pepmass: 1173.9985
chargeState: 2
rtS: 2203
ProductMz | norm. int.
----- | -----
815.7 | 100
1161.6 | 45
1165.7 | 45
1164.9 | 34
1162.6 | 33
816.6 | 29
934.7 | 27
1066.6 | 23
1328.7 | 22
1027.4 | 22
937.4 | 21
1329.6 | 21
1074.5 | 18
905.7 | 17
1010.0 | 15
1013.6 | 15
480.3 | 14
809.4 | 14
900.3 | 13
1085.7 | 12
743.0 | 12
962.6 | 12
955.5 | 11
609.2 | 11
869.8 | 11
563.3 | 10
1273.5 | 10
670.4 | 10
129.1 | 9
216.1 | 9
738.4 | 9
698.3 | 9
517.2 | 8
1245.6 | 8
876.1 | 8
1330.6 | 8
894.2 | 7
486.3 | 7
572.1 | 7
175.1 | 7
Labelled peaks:
  480.3 y3
  609.2 y4
  738.4 y5
  809.4 y6
  937.4 y7
  1074.5 y8
  894.2 y14^2
  1010.0 y16^2
  1066.6 y17^2
  216.1 b2
  698.3 b6
  900.3 b8
  1273.5 b11
  869.8 b15^2
  1027.4 b17^2
  129.1 y1-H2O
  1164.9 prec-H2O^2
Likeliest peptide: SQLECHSDQNMHQAEEWFK
Posterior probability: 0.99
Other possibilities: none
Modifications: none
Calculated mass: 2345.9794 Da
Backbone bonds with an ion: 12 of 18
From protein: Neurofilament medium polypeptide (Nefm, P08553)
Position in protein: 273-291
Taxon: Mus musculus
Precursor neutral mass: 2345.982 Da

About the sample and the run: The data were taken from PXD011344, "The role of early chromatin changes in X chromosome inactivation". Sample: Mus musculus. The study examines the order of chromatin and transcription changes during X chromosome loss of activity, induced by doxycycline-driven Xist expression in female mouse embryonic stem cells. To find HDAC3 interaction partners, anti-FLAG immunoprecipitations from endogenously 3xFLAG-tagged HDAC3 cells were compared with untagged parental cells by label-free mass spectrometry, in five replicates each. Experimental condition: strain: TX1072 female embryonic stem cell line or derived clone; material: embryonic stem cell nuclear extract; extract: anti-FLAG immunoprecipitation, on-bead digest. The peptides result from digestion with trypsin. The instrument was Orbitrap Fusion, and the fragmentation method was HCD. MS2 resolution: low (0.5 m/z tolerance).